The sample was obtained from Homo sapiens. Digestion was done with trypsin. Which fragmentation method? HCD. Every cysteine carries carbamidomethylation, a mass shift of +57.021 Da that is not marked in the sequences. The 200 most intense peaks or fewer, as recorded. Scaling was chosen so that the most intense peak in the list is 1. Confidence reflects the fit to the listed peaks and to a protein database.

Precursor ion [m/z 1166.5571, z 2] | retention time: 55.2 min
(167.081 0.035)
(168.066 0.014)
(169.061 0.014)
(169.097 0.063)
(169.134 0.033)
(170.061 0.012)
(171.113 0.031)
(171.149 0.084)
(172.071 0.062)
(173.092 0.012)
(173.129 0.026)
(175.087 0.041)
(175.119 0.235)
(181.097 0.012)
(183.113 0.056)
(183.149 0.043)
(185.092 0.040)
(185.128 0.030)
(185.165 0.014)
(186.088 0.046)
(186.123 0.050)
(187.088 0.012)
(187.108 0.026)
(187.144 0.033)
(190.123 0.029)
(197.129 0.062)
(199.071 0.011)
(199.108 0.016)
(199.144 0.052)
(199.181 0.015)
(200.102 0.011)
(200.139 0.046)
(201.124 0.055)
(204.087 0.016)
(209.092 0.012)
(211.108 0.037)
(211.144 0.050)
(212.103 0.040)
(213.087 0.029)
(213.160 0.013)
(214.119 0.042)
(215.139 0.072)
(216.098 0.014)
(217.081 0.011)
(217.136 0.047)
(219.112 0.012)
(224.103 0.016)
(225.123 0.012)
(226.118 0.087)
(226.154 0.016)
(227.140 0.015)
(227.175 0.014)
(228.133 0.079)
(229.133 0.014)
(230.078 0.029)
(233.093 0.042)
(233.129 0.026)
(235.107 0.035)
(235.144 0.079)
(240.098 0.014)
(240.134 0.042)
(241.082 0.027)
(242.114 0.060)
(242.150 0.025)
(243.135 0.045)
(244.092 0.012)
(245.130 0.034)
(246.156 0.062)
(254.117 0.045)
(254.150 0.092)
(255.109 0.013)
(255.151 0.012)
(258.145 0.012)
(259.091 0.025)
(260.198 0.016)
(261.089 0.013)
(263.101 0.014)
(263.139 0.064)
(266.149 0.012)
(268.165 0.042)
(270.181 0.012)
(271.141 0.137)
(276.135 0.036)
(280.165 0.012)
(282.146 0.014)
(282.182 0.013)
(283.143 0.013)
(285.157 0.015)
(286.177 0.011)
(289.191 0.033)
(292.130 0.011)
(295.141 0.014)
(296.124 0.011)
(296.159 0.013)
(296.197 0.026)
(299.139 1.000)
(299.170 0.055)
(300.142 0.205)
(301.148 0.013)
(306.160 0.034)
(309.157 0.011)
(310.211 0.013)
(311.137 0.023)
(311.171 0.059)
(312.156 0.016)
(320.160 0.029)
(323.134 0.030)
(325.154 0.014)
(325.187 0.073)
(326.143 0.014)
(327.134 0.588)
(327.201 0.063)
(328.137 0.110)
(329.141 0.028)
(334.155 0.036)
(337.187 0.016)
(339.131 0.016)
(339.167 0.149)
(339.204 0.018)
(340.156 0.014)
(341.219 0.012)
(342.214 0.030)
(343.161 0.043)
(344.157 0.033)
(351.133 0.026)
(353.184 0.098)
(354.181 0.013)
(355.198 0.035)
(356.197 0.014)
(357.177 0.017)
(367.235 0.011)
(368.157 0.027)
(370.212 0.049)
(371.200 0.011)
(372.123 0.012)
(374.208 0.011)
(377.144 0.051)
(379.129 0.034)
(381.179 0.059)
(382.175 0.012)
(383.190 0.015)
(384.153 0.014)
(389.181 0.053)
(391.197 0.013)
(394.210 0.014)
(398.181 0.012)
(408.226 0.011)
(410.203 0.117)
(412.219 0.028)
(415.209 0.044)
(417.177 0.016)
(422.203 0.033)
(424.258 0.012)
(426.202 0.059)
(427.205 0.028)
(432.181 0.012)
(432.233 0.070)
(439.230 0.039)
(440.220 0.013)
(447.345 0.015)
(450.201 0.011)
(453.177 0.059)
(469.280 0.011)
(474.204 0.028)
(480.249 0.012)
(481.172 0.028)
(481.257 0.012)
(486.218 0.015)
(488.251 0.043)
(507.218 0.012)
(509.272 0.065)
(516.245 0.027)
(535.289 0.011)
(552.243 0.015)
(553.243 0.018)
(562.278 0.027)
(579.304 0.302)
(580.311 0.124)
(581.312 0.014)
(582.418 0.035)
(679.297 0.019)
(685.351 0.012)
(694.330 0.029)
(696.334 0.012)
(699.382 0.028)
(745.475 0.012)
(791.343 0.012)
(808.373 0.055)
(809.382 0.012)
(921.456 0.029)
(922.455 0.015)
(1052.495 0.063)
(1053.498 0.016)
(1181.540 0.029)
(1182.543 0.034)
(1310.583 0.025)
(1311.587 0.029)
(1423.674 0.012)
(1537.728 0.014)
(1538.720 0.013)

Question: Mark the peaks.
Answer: 175.119 -> y1 +R, 246.156 -> y2 +A, 432.233 -> y3 +W, 579.304 -> y4 +F, 694.330 -> y5 +D, 808.373 -> y6 +N, 921.456 -> y7 +L, 1052.495 -> y8 +M, 1181.540 -> y9 +E, 1310.583 -> y10 +E, 1423.674 -> y11 +L, 327.134 -> b2 +YY, 426.202 -> b3 +V, 696.334 -> b6 +VGN, 415.209 -> y3-NH3, 562.278 -> y4-NH3, 791.343 -> y6-NH3, 299.139 -> a2, 271.141 -> int(VGN), 327.201 -> int(VNL), 339.167 -> int(NLE-H2O), 343.161 -> int(LND), 357.177 -> int(NLE), 377.144 -> int(NDF), 474.204 -> int(MLND), 486.218 -> int(NLEE), 300.142 -> a2 13C, 301.148 -> a2 13C2, 328.137 -> b2 13C, 329.141 -> b2 13C2, 427.205 -> b3 13C, 580.311 -> y4 13C, 581.312 -> y4 13C2, 809.382 -> y6 13C, 922.455 -> y7 13C, 1053.498 -> y8 13C, 1182.543 -> y9 13C, 1311.587 -> y10 13C

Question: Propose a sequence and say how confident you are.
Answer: YYVVGNVNLEEMLNDFWAR
Assignment confidence: very high

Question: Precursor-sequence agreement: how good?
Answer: Against the calculated m/z of 1166.5570, the error is +0.1 ppm.